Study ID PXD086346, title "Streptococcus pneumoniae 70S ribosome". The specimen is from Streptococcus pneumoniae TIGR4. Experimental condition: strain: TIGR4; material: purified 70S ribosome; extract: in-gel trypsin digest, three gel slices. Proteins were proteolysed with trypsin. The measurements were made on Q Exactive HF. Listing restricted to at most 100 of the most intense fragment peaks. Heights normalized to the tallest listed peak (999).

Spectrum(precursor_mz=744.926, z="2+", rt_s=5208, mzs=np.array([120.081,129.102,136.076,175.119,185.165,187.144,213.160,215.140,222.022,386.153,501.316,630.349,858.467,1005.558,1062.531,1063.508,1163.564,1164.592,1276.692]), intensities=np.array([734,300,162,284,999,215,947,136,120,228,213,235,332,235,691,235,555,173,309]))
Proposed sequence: IVLTGFDIENIVR 90%
PTMs: none
Chemical formula: C68H113N17O20
Theoretical neutral mass: 1487.8348 Da
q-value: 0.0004
Order not shown by the fragments: I1-V2, L3-F6, D7-E9, N10-V12
Ion assignments: {"120.08": "imm F", "175.12": "y1", "185.17": "a2", "187.14": "LT-CO internal", "213.16": "b2", "215.14": "LT internal", "501.32": "y4", "858.47": "y7", "1276.69": "y11"}